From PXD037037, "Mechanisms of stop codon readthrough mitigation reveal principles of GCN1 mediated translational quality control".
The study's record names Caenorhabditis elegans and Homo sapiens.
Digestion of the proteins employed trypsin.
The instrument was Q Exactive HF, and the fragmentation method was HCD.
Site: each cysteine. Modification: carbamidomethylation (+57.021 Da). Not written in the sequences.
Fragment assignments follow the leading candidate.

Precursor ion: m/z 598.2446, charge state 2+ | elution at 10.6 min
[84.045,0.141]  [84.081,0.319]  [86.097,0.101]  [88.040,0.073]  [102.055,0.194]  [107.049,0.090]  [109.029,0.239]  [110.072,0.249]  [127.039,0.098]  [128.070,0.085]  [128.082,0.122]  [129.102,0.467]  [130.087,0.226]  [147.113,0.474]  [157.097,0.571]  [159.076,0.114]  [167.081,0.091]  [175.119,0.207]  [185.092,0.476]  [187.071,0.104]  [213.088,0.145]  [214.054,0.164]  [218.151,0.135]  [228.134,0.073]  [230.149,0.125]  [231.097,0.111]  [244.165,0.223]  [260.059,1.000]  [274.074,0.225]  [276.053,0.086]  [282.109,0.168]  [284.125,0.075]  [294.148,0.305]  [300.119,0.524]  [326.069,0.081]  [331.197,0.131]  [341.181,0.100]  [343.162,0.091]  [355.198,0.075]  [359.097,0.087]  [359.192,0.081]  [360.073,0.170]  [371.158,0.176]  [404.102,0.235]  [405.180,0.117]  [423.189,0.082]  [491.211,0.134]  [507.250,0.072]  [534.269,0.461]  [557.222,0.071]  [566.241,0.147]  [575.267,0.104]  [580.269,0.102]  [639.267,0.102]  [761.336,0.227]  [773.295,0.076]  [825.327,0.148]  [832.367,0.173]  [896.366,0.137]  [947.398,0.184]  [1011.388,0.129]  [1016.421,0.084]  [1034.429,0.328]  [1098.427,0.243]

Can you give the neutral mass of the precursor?
Computed: 1194.475 Da. Method: (m/z − 1.00728) × 2.

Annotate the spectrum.
147.113 y1
294.148 y2
423.189 y3
639.267 y5
825.327 y7
896.366 y8
1011.388 y9
1098.427 y10
185.092 b2
300.119 b3
371.158 b4
557.222 b6
773.295 b8
129.102 y1-H2O
130.087 y1-NH3
230.149 y2-CH4SO
359.192 y3-CH4SO
405.180 y3-H2O
575.267 y5-CH4SO
761.336 y7-CH4SO
832.367 y8-CH4SO
947.398 y9-CH4SO
1034.429 y10-CH4SO
167.081 b2-H2O
282.109 b3-H2O
157.097 a2
343.162 a4
566.241 prec-CH4SO 2+
84.045 Imm-E-H2O
84.081 Imm-K-NH3
88.040 Imm-D
102.055 Imm-E

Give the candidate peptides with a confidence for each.
PSDAGETDEM(ox)K
Match probability: 99%